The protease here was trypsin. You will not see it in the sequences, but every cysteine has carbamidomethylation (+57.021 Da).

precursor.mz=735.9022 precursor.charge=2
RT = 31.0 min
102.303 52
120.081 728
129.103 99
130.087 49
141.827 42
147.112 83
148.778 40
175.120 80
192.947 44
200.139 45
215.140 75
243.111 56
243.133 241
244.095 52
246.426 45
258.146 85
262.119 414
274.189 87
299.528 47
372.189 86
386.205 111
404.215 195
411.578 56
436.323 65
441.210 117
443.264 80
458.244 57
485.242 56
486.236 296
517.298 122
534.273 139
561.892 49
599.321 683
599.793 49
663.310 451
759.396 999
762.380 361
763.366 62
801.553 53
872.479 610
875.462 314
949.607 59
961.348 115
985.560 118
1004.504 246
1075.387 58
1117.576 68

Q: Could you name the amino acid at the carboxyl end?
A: K, that is, lysine.

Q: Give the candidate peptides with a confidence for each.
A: {"[-17.0265]-QLFNLINQLEQK": 0.99}

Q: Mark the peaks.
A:
ion	m/z
y_1	147.11
y_3	404.22
y_4	517.30
y_6	759.40
y_7	872.48
y_8	985.56
b_3	372.19
b_4	486.24
b_5	599.32
y_1-18	129.10
y_1-17	130.09
y_2-17	258.15
y_3-18	386.21
int. LE-28	215.14
int. LE	243.13
int. FN	262.12
immonium F	120.08

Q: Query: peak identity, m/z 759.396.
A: m/z 759.396 = y_6; the last 6 residues (NQLEQK), charge 1+.

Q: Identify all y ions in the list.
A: y1, y3, y4, y6, y7 and y8.

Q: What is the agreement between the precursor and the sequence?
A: The error is +1.4 ppm relative to the theoretical m/z of 735.9012.

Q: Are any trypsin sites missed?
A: No, none.